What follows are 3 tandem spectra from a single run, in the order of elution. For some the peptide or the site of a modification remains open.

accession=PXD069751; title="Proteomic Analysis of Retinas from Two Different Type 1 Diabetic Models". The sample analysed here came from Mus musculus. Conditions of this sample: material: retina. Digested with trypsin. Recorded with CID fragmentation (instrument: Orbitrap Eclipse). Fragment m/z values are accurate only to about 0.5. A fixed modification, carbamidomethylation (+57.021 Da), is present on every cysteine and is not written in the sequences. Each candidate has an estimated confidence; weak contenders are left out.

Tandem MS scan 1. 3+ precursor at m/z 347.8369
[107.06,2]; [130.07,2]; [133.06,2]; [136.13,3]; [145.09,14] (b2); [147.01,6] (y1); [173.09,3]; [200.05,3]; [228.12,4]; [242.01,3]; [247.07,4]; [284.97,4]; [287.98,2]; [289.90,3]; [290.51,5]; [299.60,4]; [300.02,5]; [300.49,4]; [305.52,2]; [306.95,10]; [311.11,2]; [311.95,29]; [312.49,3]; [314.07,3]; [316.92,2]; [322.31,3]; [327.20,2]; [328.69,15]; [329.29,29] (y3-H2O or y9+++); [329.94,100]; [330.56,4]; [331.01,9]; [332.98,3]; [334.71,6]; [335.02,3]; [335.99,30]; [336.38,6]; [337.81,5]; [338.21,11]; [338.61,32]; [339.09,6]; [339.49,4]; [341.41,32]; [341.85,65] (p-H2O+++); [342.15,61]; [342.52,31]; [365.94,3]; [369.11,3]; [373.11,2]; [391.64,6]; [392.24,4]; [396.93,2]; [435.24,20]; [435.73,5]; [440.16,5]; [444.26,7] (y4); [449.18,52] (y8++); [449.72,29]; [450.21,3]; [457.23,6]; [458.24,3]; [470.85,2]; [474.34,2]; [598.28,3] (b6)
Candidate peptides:
1. GSDNHSPISK - tentative

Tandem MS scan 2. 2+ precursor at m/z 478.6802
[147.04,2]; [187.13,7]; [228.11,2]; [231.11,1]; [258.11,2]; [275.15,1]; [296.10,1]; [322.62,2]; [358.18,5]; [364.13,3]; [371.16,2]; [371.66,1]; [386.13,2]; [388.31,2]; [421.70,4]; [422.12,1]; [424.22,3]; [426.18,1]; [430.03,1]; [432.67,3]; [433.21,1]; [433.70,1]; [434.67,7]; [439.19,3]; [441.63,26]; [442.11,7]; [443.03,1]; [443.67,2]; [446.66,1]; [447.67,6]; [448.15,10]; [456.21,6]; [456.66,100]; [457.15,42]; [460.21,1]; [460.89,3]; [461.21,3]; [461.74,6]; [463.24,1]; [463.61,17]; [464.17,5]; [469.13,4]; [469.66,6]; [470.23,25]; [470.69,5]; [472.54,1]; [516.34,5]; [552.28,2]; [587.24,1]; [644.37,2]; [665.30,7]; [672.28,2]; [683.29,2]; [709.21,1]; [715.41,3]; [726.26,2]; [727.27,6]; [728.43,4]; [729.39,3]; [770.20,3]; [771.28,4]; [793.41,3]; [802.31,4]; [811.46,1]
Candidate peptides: unknown

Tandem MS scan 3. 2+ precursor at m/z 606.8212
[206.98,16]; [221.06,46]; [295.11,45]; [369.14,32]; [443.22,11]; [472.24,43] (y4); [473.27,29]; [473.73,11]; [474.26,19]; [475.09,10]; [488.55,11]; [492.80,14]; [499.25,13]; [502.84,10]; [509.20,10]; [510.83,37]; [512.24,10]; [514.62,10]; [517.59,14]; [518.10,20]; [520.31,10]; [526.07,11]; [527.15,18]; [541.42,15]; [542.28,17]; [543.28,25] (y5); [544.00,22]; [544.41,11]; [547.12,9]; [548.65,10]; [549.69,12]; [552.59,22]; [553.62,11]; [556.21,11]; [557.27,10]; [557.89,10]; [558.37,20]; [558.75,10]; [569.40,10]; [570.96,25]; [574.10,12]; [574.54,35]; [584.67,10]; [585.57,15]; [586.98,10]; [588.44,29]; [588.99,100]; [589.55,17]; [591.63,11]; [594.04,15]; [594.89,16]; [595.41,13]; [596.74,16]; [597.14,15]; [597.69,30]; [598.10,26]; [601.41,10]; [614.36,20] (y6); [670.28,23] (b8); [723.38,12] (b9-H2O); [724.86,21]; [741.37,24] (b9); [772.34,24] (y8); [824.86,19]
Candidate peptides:
1. AGLQASAAAPEAR - tentative